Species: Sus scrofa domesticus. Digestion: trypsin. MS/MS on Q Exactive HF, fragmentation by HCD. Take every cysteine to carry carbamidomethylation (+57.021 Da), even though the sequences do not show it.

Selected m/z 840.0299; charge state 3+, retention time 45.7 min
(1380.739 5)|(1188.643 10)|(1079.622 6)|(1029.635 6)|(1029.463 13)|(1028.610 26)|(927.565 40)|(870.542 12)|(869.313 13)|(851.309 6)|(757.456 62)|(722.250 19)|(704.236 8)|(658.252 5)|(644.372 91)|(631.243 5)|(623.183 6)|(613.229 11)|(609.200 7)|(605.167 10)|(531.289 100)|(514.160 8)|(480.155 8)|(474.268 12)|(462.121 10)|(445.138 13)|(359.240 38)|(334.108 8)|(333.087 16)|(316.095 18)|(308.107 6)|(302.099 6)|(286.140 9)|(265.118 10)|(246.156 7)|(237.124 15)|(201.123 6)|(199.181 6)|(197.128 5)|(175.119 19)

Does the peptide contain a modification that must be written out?
Yes, list oxidation on M3.

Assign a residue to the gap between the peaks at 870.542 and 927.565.
A difference of 57.023 is observed; it matches glycine (G), residue mass 57.021.

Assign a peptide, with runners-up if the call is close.
* EGM[Oxidation]ECVFCGDECTGLLLGDLAR: 0.99

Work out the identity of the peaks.
175.12: y1+ | 246.16: y2+ | 286.14: LGD internal | 302.10: GDE internal | 308.11: FC internal | 316.10: b3-H2O+ | 333.09: CGD internal | 334.11: b3+ | 359.24: y3+ | 445.14: b4-H2O+ | 474.27: y4+ | 480.16: FCGD internal | 531.29: y5+ | 605.17: b5-H2O+ | 623.18: b5+ | 644.37: y6+ | 658.25: b6-CH4SO+ | 704.24: b6-H2O+ | 722.25: b6+ | 757.46: y7+ | 851.31: b7-H2O+ | 869.31: b7+ | 870.54: y8+ | 927.57: y9+ | 1028.61: y10+ | 1188.64: y11+

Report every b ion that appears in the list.
b3, b5, b6 and b7.

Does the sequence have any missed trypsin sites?
There are none.

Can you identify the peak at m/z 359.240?
Peak at m/z 359.240, assigned y3+: the last 3 residues (LAR), charge 1+.

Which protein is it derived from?
Laminin subunit alpha-2 (A0A8D1EP26), residues 1572 to 1593; the same sequence is also encoded elsewhere (other genes: 22).